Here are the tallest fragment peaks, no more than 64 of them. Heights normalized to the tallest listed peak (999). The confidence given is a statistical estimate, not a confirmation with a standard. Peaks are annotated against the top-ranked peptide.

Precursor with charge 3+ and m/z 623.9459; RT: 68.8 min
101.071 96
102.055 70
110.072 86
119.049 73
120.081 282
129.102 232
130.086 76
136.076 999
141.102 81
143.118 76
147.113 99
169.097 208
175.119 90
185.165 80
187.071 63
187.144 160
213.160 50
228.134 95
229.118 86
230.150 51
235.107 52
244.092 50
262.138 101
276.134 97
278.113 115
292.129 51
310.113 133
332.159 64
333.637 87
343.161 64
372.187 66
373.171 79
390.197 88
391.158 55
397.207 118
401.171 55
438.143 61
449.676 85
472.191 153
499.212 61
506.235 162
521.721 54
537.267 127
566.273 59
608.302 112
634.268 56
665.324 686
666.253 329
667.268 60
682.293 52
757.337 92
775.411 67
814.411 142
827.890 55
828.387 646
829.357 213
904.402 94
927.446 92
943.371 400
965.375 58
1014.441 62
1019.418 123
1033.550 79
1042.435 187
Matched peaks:
101.071,imm. Q
110.072,imm. H
120.081,imm. F
129.102,y1-H2O
130.086,y1-NH3
136.076,imm. Y
147.113,y1
244.092,internal QD
262.138,y2
276.134,internal FQ
278.113,internal YN
292.129,internal YGA
310.113,b3
333.637,b6^2
372.187,y3-H2O
373.171,y3-NH3
390.197,y3
391.158,internal FQD
438.143,internal C[+57.0215]YN
472.191,b8^2
506.235,b5
521.721,b9^2
537.267,y4
608.302,y5
634.268,internal PVC[+57.0215]YN
665.324,y6
828.387,y7
927.446,y8
943.371,b8
1014.441,a9
1042.435,b9
Possible peptides:
* DGHPVC[+57.0215]YNVYGAFQDK 0.99
Modifications: carbamidomethylation on C6 | Formula: C83H116N22O26S | Error: +0.4 ppm | Share of listed intensity explained: 64% | Backbone bonds with an ion: 11 of 15 | Source protein: CRAL-TRIO domain-containing protein (AXG93_725s1210, A0A176WGG7) | Protein's organism: Marchantia polymorpha | Measured neutral mass: 1868.816 Da | Residues whose order the peaks leave open: D1-H3, P4-V5, Y7-N8

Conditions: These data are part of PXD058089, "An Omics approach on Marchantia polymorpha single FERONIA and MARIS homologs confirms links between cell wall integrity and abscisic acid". Sample species: Marchantia polymorpha. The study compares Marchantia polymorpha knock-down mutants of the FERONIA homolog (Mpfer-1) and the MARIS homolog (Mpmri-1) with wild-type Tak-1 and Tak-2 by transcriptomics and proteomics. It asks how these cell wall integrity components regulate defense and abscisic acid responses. Conditions of this sample: run type: fraction series; material: thallus with rhizoids; pooled conditions: Tak-1, Tak-2, Mpfer-1, Mpmri-1; extract: strong cation exchange fractionation; fraction: SCX fraction 7. Digestion protease: trypsin. The fragmentation method was HCD, and the measurements were made on Q Exactive Plus.